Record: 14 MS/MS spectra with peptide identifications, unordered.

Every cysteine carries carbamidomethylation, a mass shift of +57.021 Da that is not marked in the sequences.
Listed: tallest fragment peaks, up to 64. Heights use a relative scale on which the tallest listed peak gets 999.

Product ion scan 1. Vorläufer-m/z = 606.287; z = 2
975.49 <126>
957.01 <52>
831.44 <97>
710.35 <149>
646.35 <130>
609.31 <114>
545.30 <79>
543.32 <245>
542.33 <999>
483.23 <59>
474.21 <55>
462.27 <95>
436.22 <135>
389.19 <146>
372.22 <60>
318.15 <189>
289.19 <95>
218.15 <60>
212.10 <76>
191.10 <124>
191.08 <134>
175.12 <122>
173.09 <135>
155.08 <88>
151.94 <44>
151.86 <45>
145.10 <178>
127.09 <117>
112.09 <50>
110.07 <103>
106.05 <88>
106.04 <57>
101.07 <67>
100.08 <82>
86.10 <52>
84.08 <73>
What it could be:
#1 ATGSGQTM(+15.99)STVR	0.90
Molecular formula: C46H82N16O20S
Theoretical neutral mass: 1210.5612 Da
Intensity explained: 29%
Backbone bonds with an ion: 5 of 11
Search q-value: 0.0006
Precursor neutral mass: 1210.559 Da
Identified fragments: {"a2": 145.10, "y6": 710.35, "b2": 173.09, "y6-CH4SO": 646.35, "y10-CH4SO": 975.49, "y1": 175.12, "y5": 609.31, "y4": 462.27, "b2-H2O": 155.08, "b3-H2O": 212.10, "imm(Q)": 101.07, "imm(R-NH3)": 112.09}

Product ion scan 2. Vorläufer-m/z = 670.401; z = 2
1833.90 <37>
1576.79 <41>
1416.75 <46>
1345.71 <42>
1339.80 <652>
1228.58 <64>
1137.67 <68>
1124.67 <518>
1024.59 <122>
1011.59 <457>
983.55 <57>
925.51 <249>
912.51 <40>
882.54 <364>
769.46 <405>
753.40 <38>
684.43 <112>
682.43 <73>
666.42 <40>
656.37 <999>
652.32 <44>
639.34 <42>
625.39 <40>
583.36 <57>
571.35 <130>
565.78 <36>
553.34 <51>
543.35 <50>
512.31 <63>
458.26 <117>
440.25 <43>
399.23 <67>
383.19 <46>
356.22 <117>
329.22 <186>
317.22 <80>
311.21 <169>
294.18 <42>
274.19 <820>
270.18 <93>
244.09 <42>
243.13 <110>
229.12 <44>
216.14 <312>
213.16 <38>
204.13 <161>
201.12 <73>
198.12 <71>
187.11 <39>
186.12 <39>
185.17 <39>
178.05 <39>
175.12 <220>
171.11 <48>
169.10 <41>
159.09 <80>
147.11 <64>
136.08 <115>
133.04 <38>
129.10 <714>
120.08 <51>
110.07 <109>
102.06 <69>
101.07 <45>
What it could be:
#1 SKLELLPAVDVR	0.99
Molecular formula: C60H106N16O18
Theoretical neutral mass: 1338.7871 Da
Intensity explained: 66%
Backbone bonds with an ion: 7 of 11
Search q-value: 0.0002
Precursor neutral mass: 1338.787 Da
Identified fragments: {"y6": 656.37, "y2": 274.19, "parent": 1339.80, "y10": 1124.67, "y9": 1011.59, "y7": 769.46, "y8": 882.54, "b2": 216.14, "y1": 175.12, "b3": 329.22, "b3-H2O": 311.21, "b5": 571.35, "LEL internal": 356.22, "b4": 458.26, "b6": 684.43, "LE internal": 243.13, "b2-H2O": 198.12, "imm(E)": 102.06, "b5-H2O": 553.34, "a5": 543.35, "AV internal": 171.11, "PAVD internal": 383.19, "b4-H2O": 440.25, "PA internal": 169.10, "b6-H2O": 666.42}

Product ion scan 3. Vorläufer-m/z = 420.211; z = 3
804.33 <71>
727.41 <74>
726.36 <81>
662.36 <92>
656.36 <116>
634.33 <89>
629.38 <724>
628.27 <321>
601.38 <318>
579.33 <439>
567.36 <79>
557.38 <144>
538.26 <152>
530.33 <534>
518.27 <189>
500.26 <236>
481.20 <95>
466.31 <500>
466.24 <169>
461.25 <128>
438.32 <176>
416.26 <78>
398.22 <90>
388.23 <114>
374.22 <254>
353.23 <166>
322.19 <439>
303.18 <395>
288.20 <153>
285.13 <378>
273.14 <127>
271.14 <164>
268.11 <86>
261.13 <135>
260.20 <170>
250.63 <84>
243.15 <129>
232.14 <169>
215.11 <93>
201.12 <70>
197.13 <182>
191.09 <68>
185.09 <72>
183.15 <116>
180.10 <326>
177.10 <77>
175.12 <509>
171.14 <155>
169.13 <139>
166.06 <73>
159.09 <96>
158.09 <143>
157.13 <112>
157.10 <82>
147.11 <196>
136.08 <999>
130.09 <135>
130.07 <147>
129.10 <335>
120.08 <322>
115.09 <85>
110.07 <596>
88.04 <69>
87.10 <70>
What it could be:
#1 FHLDDLGSAAGR	0.99
Molecular formula: C54H83N17O18
Theoretical neutral mass: 1257.6102 Da
Intensity explained: 31%
Backbone bonds with an ion: 9 of 11
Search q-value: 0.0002
Precursor neutral mass: 1257.611 Da
Identified fragments: {"imm(H)": 110.07, "y1": 175.12, "y3": 303.18, "b2": 285.13, "imm(F)": 120.08, "b5": 628.27, "y4": 374.22, "y6-H2O": 500.26, "y6": 518.27, "y2": 232.14, "y1-NH3": 158.09, "y5": 461.25, "HLDD internal": 481.20, "y2-NH3": 215.11, "b3": 398.22, "y6-H2O++": 250.63, "imm(D)": 88.04}

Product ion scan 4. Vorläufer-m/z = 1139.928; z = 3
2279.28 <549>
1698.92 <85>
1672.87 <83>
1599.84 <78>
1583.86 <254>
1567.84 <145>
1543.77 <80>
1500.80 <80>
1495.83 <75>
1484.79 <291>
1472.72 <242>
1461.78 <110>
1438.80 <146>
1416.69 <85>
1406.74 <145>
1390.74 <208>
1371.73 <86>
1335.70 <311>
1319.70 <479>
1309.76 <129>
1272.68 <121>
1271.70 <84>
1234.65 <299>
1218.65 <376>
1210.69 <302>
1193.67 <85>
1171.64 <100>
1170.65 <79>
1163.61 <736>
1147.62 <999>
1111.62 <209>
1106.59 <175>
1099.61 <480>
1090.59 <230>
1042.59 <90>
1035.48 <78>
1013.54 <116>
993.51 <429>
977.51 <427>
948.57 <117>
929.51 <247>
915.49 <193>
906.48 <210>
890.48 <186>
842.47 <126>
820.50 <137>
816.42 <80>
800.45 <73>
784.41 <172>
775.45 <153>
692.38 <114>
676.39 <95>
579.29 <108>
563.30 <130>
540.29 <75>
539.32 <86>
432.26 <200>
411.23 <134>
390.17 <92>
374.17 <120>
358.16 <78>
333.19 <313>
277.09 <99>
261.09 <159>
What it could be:
#1 EM(+15.99)LPVVDKPAIQYVVEEAATAGLSDVLMVTGR	0.85
#2 EMLPVVDKPAIQYVVEEAATAGLSDVLM(+15.99)VTGR	0.10
The fragments leave the site open.
Molecular formula: C150H249N37O49S2
Theoretical neutral mass: 3416.7571 Da
Intensity explained: 36%
Backbone bonds with an ion: 17 of 31
Precursor neutral mass: 3416.762 Da
Identified fragments, taking the likeliest candidate: {"y11": 1147.62, "y13": 1319.70, "y9": 977.51, "y12": 1218.65, "y3": 333.19, "y10": 1090.59, "y14": 1390.74, "y4": 432.26, "y8": 890.48, "y7": 775.45, "PVVD internal": 411.23, "y5": 563.30, "y15": 1461.78, "b2": 277.09, "y6": 676.39, "b3": 390.17, "PVVDK internal": 539.32, "b15": 1698.92, "VEE internal": 358.16, "b14": 1599.84}

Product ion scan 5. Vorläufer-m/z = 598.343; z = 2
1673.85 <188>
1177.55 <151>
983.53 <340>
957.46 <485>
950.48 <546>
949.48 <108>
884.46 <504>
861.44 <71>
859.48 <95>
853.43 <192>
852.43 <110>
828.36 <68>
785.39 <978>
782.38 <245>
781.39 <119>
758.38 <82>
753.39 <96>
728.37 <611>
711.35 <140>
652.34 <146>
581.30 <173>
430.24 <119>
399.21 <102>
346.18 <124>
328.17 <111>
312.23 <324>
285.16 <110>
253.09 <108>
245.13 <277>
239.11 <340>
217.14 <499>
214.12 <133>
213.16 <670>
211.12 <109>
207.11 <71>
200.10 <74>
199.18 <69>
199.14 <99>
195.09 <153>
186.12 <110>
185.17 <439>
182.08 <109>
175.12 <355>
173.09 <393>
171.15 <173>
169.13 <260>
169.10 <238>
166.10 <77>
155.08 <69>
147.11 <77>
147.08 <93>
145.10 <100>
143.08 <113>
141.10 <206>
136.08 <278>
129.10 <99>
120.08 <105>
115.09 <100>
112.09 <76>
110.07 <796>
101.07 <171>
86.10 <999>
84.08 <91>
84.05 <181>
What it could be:
#1 LVVVGPAEQAGR	0.90
Molecular formula: C52H90N16O16
Theoretical neutral mass: 1194.6721 Da
Intensity explained: 40%
Backbone bonds with an ion: 5 of 11
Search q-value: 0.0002
Precursor neutral mass: 1194.671 Da
Identified fragments: {"imm(L/I)": 86.10, "y8": 785.39, "b2": 213.16, "y7": 728.37, "y9": 884.46, "a2": 185.17, "y1": 175.12, "y10": 983.53, "b3": 312.23, "imm(E-H2O)": 84.05, "imm(Q)": 101.07, "y7-NH3": 711.35, "imm(R-NH3)": 112.09}

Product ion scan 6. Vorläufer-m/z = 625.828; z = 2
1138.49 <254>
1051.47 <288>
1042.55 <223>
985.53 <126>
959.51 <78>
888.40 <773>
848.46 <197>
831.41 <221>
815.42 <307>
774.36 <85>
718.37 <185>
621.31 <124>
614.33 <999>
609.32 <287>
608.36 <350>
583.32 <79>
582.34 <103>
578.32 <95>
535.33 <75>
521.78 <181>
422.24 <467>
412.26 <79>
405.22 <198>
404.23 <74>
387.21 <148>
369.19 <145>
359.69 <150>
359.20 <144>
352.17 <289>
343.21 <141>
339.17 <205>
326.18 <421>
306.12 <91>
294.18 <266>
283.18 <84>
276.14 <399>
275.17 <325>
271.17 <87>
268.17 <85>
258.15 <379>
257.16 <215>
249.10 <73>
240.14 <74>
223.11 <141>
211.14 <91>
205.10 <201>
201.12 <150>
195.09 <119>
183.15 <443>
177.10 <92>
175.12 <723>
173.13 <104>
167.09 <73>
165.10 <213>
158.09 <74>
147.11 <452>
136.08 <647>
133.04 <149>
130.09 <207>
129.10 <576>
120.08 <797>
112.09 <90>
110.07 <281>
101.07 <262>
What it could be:
#1 QHGIPAQLCAR	0.90
Molecular formula: C52H87N19O15S
Theoretical neutral mass: 1249.6350 Da
Intensity explained: 16%
Backbone bonds with an ion: 4 of 10
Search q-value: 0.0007
Precursor neutral mass: 1249.641 Da
Identified fragments: {"y1": 175.12, "y7": 815.42, "imm(H)": 110.07, "a1": 101.07, "y6": 718.37, "y6++": 359.69, "imm(C(cam))": 133.04, "y9": 985.53, "b3-NH3": 306.12, "imm(R-NH3)": 112.09, "y1-NH3": 158.09, "b2-NH3": 249.10}

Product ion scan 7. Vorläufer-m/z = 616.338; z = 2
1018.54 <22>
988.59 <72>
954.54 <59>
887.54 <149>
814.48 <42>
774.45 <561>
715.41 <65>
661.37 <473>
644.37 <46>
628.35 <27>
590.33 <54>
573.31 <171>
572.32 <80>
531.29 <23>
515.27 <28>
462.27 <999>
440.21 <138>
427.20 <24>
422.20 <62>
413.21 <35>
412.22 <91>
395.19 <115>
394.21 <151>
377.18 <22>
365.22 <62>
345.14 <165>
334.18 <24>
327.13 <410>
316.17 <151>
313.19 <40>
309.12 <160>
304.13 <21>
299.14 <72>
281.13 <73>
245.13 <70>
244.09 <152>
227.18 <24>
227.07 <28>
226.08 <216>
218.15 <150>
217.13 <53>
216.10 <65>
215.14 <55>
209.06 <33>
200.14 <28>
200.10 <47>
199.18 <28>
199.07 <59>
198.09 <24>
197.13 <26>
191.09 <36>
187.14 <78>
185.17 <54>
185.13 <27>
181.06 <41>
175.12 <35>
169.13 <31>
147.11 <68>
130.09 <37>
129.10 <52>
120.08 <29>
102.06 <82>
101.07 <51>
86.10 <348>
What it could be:
#1 ENTLLAQPFAK	0.99
Molecular formula: C56H90N14O17
Theoretical neutral mass: 1230.6608 Da
Intensity explained: 77%
Backbone bonds with an ion: 9 of 10
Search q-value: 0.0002
Precursor neutral mass: 1230.661 Da
Identified fragments: {"y4": 462.27, "y7": 774.45, "y6": 661.37, "b3-H2O": 327.13, "imm(L/I)": 86.10, "b2-H2O": 226.08, "y5-NH3": 573.31, "b3": 345.14, "b2": 244.09, "PFA internal": 316.17, "y2": 218.15, "y8": 887.54, "b4-H2O": 440.21, "a1": 102.06, "TL-CO internal": 187.14, "y9": 988.59, "PF internal": 245.13, "y1": 147.11, "a2": 216.10, "y3": 365.22, "TL internal": 215.14, "y5": 590.33, "PF-CO internal": 217.13, "y1-H2O": 129.10, "imm(Q)": 101.07, "AQ internal": 200.10, "LAQ internal": 313.19, "y1-NH3": 130.09, "imm(F)": 120.08, "y2-H2O": 200.14, "LL-CO internal": 199.18, "b2-NH3": 227.07, "LA internal": 185.13, "TL-H2O internal": 197.13, "LL internal": 227.18}

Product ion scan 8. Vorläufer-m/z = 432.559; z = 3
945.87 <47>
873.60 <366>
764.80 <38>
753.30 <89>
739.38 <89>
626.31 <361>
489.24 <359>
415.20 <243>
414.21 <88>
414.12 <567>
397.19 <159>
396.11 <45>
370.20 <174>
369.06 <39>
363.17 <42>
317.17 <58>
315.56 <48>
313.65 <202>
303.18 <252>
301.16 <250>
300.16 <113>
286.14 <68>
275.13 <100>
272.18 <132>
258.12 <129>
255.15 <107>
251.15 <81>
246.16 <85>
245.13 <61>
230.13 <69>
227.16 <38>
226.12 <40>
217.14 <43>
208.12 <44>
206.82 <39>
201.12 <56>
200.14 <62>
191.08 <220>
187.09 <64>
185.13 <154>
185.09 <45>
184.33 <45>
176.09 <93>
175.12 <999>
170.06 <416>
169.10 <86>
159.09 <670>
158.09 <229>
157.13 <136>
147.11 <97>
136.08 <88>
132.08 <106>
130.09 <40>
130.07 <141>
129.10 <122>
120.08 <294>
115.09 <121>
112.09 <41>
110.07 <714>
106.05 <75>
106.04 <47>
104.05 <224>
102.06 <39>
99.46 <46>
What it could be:
#1 WLAWLHADGAR	0.98
Molecular formula: C61H86N18O14
Theoretical neutral mass: 1294.6571 Da
Intensity explained: 49%
Backbone bonds with an ion: 6 of 10
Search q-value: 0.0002
Precursor neutral mass: 1294.655 Da
Identified fragments: {"y1": 175.12, "imm(H)": 110.07, "imm(W)": 159.09, "y6": 626.31, "y5": 489.24, "y3": 303.18, "y1-NH3": 158.09, "y6++": 313.65, "y7++": 370.20, "LA internal": 185.13, "LA-CO internal": 157.13, "a2": 272.18, "AW internal": 258.12, "y7": 739.38, "y2": 246.16, "LH internal": 251.15, "AW-CO internal": 230.13, "y5++": 245.13, "imm(R-NH3)": 112.09}

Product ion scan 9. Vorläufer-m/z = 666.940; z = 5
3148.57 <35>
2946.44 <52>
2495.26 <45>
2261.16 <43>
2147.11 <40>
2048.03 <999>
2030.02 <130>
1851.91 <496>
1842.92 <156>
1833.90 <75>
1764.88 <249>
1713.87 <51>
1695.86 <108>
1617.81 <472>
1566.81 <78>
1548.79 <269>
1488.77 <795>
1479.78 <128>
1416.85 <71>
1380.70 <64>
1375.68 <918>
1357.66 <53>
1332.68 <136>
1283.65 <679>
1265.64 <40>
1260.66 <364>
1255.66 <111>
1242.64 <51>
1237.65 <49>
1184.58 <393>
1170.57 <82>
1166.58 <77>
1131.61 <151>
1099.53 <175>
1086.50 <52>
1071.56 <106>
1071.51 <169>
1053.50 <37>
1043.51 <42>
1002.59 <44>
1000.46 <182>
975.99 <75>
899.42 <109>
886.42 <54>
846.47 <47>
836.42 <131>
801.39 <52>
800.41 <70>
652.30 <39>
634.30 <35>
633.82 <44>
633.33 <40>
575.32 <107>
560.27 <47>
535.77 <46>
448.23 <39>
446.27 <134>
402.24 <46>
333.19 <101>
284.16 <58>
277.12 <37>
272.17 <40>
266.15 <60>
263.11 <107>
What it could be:
#1 LATVGAHGEPHNVPVSFEIDEERGTIEITGR	0.99
Molecular formula: C144H228N42O49
Theoretical neutral mass: 3329.6640 Da
Intensity explained: 83%
Backbone bonds with an ion: 17 of 30
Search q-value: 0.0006
Precursor neutral mass: 3329.664 Da
Identified fragments: {"y18": 2048.03, "y12": 1375.68, "y13": 1488.77, "b13": 1283.65, "y16": 1851.91, "y14": 1617.81, "b12": 1184.58, "y11": 1260.66, "b16-H2O": 1548.79, "y15": 1764.88, "b18": 1842.92, "y10": 1131.61, "y4": 446.27, "b9": 836.42, "y18-H2O": 2030.02, "b15": 1479.78, "a13": 1255.66, "b17-H2O": 1695.86, "y5": 575.32, "y3": 333.19, "b16": 1566.81, "b12-H2O": 1166.58, "y17++": 975.99, "y16-H2O": 1833.90, "y14-H2O++": 800.41, "b14": 1380.70, "PVS-H2O internal": 266.15, "PVS internal": 284.16, "y12-H2O": 1357.66, "y27": 2946.44, "b17": 1713.87, "y11-H2O": 1242.64, "y8": 846.47, "PVSFE internal": 560.27, "b11++": 535.77, "y22": 2495.26, "b13-H2O++ isotope": 633.82, "y20": 2261.16, "b13-H2O": 1265.64, "y19": 2147.11, "b13-H2O++": 633.33, "PHNV internal": 448.23, "FE internal": 277.12}

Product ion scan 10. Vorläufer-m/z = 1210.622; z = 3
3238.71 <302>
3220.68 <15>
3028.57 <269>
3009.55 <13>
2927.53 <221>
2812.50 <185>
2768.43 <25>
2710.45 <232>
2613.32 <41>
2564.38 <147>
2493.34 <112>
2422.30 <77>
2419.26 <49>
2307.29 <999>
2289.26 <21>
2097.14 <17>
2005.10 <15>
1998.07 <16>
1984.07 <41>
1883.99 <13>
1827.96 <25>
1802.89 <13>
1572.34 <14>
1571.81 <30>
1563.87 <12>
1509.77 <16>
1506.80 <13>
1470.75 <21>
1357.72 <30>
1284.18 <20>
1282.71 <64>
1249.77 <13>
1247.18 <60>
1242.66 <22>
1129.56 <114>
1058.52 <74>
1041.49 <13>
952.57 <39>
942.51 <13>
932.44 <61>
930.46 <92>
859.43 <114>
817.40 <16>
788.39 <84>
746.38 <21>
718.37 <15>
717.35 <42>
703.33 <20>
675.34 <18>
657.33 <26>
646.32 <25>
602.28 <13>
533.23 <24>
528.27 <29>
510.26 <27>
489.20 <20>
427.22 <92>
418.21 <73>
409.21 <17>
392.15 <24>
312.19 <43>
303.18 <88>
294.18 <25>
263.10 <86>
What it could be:
#1 DFEPLTDTFAADPLLRPLFDLLAQAAAALDDAGR	0.99
Molecular formula: C164H253N41O52
Theoretical neutral mass: 3628.8413 Da
Intensity explained: 83%
Backbone bonds with an ion: 25 of 33
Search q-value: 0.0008
Precursor neutral mass: 3628.844 Da
Identified fragments: {"y22": 2307.29, "y31": 3238.71, "y29": 3028.57, "y28": 2927.53, "y27": 2812.50, "y25": 2564.38, "y12": 1129.56, "y9": 859.43, "y24": 2493.34, "PLTD internal": 427.22, "y10": 930.46, "y3": 303.18, "b2": 263.10, "y8": 788.39, "y23": 2422.30, "y11": 1058.52, "y4": 418.21, "y25++": 1282.71, "y24++": 1247.18, "PLT internal": 312.19, "y7": 717.35, "y19": 1984.07, "PLTDT internal": 528.27, "y6": 646.32, "y18": 1827.96, "PLT-H2O internal": 294.18, "y5": 533.23, "b3": 392.15, "y13": 1242.66, "y15": 1470.75, "y22-H2O": 2289.26, "b4": 489.20, "b6": 703.33, "a6": 675.34, "y20": 2097.14, "y31-H2O": 3220.68, "y11-NH3": 1041.49, "b5": 602.28, "b16": 1802.89}

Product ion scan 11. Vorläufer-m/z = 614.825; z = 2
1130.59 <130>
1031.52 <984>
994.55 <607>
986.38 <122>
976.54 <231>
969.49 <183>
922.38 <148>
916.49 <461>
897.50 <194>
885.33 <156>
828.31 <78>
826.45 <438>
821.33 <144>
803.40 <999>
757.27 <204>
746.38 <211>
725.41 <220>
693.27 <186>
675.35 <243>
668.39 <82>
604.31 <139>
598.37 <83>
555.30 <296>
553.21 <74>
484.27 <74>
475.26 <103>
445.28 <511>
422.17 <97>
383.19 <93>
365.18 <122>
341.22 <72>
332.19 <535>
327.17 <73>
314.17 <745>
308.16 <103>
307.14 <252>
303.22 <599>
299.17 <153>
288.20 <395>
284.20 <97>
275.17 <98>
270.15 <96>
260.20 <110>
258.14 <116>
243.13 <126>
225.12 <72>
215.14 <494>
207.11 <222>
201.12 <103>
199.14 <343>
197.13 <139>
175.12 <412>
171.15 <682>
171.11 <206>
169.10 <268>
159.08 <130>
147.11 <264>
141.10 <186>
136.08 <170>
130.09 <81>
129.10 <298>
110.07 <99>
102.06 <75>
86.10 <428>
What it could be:
#1 AYPATGIAATHR	0.99
Molecular formula: C54H85N17O16
Theoretical neutral mass: 1227.6360 Da
Intensity explained: 23%
Backbone bonds with an ion: 8 of 11
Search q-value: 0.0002
Precursor neutral mass: 1227.635 Da
Identified fragments: {"y10": 994.55, "y8": 826.45, "imm(L/I)": 86.10, "y1": 175.12, "y5": 555.30, "y10-H2O": 976.54, "a2": 207.11, "y7": 725.41, "y9": 897.50, "imm(Y)": 136.08, "imm(H)": 110.07, "PAT internal": 270.15, "y6": 668.39, "y4": 484.27, "PATG internal": 327.17}

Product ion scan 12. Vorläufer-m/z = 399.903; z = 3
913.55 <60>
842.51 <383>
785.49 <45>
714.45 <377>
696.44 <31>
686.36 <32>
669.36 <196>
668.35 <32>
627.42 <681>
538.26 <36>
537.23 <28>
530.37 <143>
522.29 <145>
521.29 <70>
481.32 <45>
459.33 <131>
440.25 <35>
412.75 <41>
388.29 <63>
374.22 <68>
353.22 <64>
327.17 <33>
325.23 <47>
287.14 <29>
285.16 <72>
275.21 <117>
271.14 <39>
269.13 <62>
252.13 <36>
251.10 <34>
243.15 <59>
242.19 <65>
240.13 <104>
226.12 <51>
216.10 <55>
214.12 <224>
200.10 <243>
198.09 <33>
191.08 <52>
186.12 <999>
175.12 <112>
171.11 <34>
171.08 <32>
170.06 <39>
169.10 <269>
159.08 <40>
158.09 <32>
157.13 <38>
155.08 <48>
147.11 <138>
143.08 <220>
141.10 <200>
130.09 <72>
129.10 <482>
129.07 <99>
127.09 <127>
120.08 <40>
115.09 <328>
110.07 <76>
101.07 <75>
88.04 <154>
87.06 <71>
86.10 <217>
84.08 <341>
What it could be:
#1 NVAAGASPAALKK	0.99
Molecular formula: C52H92N16O16
Theoretical neutral mass: 1196.6877 Da
Intensity explained: 80%
Backbone bonds with an ion: 11 of 12
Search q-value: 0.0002
Precursor neutral mass: 1196.687 Da
Identified fragments: {"a2": 186.12, "y6": 627.42, "y1-H2O": 129.10, "y9": 842.51, "y7": 714.45, "imm(K-NH3)": 84.08, "AA-CO internal": 115.09, "PA internal": 169.10, "AAG internal": 200.10, "b2": 214.12, "AA internal": 143.08, "imm(L/I)": 86.10, "PA-CO internal": 141.10, "y5": 530.37, "y1": 147.11, "y4": 459.33, "y2": 275.21, "PAA internal": 240.13, "AG internal": 129.07, "AG-CO internal": 101.07, "y1-NH3": 130.09, "b3": 285.16, "a1": 87.06, "LK internal": 242.19, "PAAL internal": 353.22, "y3": 388.29, "y10": 913.55, "GAS internal": 216.10, "y8": 785.49, "PAALK internal": 481.32, "y9-H2O++": 412.75, "AS internal": 159.08, "AAGA internal": 271.14, "VA internal": 171.11, "ASPA internal": 327.17, "GAS-H2O internal": 198.09, "y7-H2O": 696.44, "AGAS internal": 287.14}

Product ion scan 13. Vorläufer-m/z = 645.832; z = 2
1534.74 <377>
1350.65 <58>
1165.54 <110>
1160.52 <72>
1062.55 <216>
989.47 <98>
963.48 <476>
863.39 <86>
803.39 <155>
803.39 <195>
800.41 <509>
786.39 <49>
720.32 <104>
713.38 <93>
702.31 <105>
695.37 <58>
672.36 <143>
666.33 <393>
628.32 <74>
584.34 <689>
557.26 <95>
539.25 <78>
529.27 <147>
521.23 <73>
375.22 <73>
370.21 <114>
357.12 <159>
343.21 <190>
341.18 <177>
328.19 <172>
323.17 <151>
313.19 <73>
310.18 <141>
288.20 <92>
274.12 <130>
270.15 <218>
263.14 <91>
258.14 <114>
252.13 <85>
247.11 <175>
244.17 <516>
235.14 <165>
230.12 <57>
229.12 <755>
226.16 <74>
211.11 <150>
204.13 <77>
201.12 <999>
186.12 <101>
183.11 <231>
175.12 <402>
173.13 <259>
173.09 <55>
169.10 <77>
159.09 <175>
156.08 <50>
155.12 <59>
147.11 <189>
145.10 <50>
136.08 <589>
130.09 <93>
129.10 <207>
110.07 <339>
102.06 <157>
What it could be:
#1 EVVYSEPGSVPK	0.99
Molecular formula: C58H91N13O20
Theoretical neutral mass: 1289.6503 Da
Intensity explained: 52%
Backbone bonds with an ion: 7 of 11
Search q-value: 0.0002
Precursor neutral mass: 1289.649 Da
Identified fragments: {"a2": 201.12, "b2": 229.12, "y6": 584.34, "imm(Y)": 136.08, "y2": 244.17, "y8": 800.41, "y9": 963.48, "y10": 1062.55, "y1-H2O": 129.10, "y1": 147.11, "PGSV internal": 341.18, "b3": 328.19, "VY-CO internal": 235.14, "a1": 102.06, "b2-H2O": 211.11, "b3-H2O": 310.18, "y7": 713.38, "y1-NH3": 130.09, "VY internal": 263.14, "y2-H2O": 226.16, "y7-H2O": 695.37}

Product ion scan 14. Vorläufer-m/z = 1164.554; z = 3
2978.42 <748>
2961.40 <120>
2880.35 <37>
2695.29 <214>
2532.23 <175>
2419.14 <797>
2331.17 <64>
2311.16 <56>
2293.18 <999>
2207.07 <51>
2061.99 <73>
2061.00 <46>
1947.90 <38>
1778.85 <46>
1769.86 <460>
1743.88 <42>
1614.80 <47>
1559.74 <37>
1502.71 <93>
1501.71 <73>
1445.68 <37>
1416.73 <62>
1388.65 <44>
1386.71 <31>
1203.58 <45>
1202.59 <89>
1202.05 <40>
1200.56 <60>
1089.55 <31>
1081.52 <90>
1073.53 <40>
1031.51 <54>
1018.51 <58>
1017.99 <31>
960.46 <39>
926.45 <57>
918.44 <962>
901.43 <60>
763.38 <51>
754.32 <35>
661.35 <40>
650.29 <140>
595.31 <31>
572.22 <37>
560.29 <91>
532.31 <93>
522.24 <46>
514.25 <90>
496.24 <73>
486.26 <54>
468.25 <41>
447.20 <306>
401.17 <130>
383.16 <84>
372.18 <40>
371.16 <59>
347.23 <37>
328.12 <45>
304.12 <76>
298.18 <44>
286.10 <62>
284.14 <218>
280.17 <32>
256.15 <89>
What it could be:
#1 TDSPLPWYLPDTAHQPLNNEGNIPCENASLK	0.99
Molecular formula: C153H231N41O51S
Theoretical neutral mass: 3490.6463 Da
Intensity explained: 69%
Backbone bonds with an ion: 15 of 30
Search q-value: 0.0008
Precursor neutral mass: 3490.640 Da
Identified fragments: {"y8": 918.44, "y22": 2419.14, "y26": 2978.42, "y16": 1769.86, "PWY internal": 447.20, "PW internal": 284.14, "y24": 2695.29, "y23": 2532.23, "PDTAHQ internal": 650.29, "b4": 401.17, "y26-NH3": 2961.40, "y5": 532.31, "LPWY internal": 560.29, "b5": 514.25, "PW-CO internal": 256.15, "y11": 1202.59, "b4-H2O": 383.16, "b3": 304.12, "b5-H2O": 496.24, "b3-H2O": 286.10, "b16-H2O++": 901.43, "a5": 486.26, "y20": 2207.07, "PDTAH internal": 522.24, "SPL internal": 298.18, "y6": 661.35, "b9": 1073.53, "b8": 960.46, "y3": 347.23, "PCENA internal": 572.22, "y13": 1445.68, "SPL-H2O internal": 280.17, "y18++": 1017.99}

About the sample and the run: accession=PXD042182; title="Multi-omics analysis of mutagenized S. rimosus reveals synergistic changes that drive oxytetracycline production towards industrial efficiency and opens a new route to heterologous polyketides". The sample originates from Streptomyces rimosus subsp. rimosus. The digesting enzyme was trypsin. MS instrument: Q Exactive HF. The peak lists were processed by MaxQuant, which moves fragments of known charge to their 1+ m/z.